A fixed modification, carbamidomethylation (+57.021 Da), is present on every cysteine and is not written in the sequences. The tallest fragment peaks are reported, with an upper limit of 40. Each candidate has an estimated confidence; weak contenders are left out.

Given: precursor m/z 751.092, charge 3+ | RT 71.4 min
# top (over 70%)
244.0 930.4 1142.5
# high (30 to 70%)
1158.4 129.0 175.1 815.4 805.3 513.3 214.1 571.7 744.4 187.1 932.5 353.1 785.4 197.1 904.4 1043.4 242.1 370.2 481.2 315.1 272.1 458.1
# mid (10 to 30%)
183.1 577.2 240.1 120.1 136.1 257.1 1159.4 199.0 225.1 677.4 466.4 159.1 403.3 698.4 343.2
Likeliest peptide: QIQQLLQQEPLFSGKPQLR - highly likely, 90%
Chemical formula: C101H167N29O29
Calculated monoisotopic mass: 2250.2485 Da
Intensity explained: 38%
Bonds covered: 8 of 18
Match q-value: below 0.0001
Residues the ladder does not order: Q1-I2, Q4-E9, P10-L11, G14-K15, P16-L18
Peaks accounted for:
m/z 175.1: y1+
m/z 513.3: y4+
m/z 257.1: y4++
m/z 698.4: y6+
m/z 785.4: y7+
m/z 932.5: y8+
m/z 1142.5: y10+
m/z 571.7: y10++
m/z 242.1: b2+
m/z 370.2: b3+
m/z 225.1: b2-NH3+
m/z 353.1: b3-NH3+
m/z 481.2: b4-NH3+
m/z 214.1: a2+
m/z 120.1: imm F

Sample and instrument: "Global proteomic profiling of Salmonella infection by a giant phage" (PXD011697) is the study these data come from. Derived from Salmonella phage SPN3US. The sample: material: cells; medium: M9CA medium with glucose. Digestion was done with trypsin. Measured on Orbitrap Fusion Lumos. The fragment scans are low resolution (about ±0.5 m/z).